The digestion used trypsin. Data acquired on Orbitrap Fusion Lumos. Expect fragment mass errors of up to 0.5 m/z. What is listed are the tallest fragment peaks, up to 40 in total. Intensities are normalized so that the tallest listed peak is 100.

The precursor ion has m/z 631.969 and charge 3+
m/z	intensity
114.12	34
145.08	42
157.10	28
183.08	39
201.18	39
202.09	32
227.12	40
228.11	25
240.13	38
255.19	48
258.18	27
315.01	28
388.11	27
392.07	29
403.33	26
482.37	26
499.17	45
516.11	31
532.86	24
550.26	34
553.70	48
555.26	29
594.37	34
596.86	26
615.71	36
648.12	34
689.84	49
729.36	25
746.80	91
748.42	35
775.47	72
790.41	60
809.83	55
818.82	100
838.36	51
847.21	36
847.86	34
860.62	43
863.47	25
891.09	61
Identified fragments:
mz,ion
516.11,y5
818.82,y14 2+
891.09,y16 2+ +GS
594.37,y16 3+
258.18,b3 +IGS
689.84,b12 2+
746.80,b13 2+ +N
860.62,b16 2+ +GGI
157.10,y1-H2O
748.42,y7-H2O
863.47,y8-H2O
775.47,y13 2+ or b14 2+
Best match: IGSSYC[Carbamidomethyl]TLMDHINGGIR - 95%
Elemental formula: C79H128N24O26S2
Monoisotopic mass: 1892.8873 Da
Matched intensity: 37%
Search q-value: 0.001
Measured neutral mass: 1892.885 Da